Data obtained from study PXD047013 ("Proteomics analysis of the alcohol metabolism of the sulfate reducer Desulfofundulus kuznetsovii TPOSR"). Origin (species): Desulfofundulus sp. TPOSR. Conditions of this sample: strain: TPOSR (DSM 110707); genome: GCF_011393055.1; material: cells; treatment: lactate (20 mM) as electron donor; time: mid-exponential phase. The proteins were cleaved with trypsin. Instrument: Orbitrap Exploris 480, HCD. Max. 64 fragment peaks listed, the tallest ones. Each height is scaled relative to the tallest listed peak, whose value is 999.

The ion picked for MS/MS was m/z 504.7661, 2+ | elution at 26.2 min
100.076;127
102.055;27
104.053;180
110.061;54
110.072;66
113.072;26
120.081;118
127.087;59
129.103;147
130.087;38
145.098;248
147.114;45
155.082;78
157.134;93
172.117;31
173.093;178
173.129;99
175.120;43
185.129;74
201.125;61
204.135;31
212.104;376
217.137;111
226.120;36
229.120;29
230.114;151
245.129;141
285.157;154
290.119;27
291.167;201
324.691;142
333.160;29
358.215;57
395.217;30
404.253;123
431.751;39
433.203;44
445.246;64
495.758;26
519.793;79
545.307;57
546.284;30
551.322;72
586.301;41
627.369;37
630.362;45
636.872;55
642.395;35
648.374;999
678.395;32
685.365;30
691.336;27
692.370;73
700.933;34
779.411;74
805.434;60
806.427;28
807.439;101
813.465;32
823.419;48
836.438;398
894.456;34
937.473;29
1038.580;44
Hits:
1. ATGMPFISGK | very high
Modified residues: none; Elemental formula: C45H73N11O13S; Precursor mass error: +6.6 ppm; Matched intensity: 68%; Backbone bonds with an ion: 8 of 9; Order taken from the database: A1-T2
Fragment annotation: {"147.114": "y1", "204.135": "y2", "291.167": "y3", "404.253": "y4", "551.322": "y5", "648.374": "y6", "324.691": "y6++", "779.411": "y7", "836.438": "y8", "173.093": "b2", "230.114": "b3", "129.103": "y1-H2O", "130.087": "y1-NH3", "630.362": "y6-H2O", "155.082": "b2-H2O", "212.104": "b3-H2O", "145.098": "a2", "495.758": "precursor-H2O++", "173.129": "int IS-CO", "201.125": "int IS", "245.129": "int PF", "290.119": "int TGM", "358.215": "int PFI", "445.246": "int PFIS", "104.053": "immonium M", "120.081": "immonium F"}